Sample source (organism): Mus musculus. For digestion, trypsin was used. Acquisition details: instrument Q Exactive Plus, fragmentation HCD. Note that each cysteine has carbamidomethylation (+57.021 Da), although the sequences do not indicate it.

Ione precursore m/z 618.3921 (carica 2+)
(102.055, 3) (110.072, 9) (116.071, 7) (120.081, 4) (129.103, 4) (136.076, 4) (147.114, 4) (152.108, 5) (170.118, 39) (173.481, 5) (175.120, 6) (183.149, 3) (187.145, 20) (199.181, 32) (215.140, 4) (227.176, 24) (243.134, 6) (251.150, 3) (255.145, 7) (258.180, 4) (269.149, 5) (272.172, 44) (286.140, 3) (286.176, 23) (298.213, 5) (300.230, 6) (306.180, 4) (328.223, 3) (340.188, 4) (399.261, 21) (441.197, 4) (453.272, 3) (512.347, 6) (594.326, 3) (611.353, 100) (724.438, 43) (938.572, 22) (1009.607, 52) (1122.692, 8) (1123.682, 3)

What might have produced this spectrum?
ILAK(hib)LPIEPR
Chance of being right: 90%

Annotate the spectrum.
immonium E at 102.055; y1 at 175.120; a2 at 199.181; internal IE-CO at 215.140; b2 at 227.176; internal IE at 243.134; y2-NH3 at 255.145; internal AK(hib)-CO at 258.180; y2 at 272.172; internal AK(hib) at 286.176; b3 at 298.213; internal K(hib)L-CO at 300.230; y5++ at 306.180; internal K(hib)L at 328.223; internal PIE at 340.188; internal LAK(hib) at 399.261; internal LPIE at 453.272; b4 at 512.347; y5-NH3 at 594.326; y5 at 611.353; y6 at 724.438; y7 at 938.572; y8 at 1009.607; y9 at 1122.692

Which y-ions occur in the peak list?
y1, y2, y5, y6, y7, y8 and y9.